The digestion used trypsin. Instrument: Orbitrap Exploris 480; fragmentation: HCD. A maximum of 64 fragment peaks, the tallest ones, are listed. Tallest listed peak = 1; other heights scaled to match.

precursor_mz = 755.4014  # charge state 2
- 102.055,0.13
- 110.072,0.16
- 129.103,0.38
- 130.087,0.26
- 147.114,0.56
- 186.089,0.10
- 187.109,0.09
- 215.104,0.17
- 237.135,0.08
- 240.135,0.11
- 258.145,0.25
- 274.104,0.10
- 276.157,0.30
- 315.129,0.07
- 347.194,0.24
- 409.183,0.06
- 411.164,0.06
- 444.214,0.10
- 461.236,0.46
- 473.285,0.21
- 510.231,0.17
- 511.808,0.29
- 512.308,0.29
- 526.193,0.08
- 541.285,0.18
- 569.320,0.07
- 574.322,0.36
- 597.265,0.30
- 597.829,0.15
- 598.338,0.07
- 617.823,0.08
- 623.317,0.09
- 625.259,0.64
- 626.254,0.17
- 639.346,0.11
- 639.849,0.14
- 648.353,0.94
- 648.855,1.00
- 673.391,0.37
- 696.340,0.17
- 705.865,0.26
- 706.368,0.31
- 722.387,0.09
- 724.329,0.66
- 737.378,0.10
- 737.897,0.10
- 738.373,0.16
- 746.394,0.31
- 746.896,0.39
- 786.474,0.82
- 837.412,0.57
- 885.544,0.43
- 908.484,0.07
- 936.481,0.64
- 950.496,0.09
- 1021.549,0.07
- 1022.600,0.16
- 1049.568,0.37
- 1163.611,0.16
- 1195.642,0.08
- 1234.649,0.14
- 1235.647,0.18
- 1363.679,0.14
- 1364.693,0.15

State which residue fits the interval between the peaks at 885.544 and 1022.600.
The spacing of 137.056 matches histidine (H), whose residue mass is 137.059.

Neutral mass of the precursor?
Take the m/z, subtract 1.00728, multiply what remains by 2, and you get 1508.788 Da.

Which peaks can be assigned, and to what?
102.055: imm(E), 110.072: imm(H), 129.103: y1-18, 130.087: y1-17, 147.114: y1, 186.089: internal NA, 187.109: a2, 215.104: b2, 237.135: internal HV, 258.145: y2-18, 274.104: internal DTG, 276.157: y2, 315.129: internal NAE, 347.194: y3, 409.183: internal GDHV, 411.164: internal TGDH, 444.214: y4-17, 461.236: y4, 511.808: y9(2+), 512.308: y9(2+) iso1, 569.320: y10(2+), 574.322: y5, 597.265: a6, 597.829: y11(2+), 617.823: b12(2+), 625.259: b6, 639.346: y12-18(2+), 639.849: y12-18(2+) iso1, 648.353: y12(2+), 648.855: y12(2+) iso1, 673.391: y6, 705.865: y13(2+), 706.368: y13(2+) iso1, 724.329: b7, 746.394: precursor-18(2+), 746.896: precursor-17(2+), 786.474: y7, 837.412: b8, 885.544: y8, 908.484: a9, 936.481: b9, 1022.600: y9, 1049.568: b10, 1163.611: b11, 1234.649: b12, 1235.647: b12 iso1, 1363.679: b13, 1364.693: b13 iso1

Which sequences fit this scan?
VDTGDHVIVINAEK
Confidence in the match: 0.99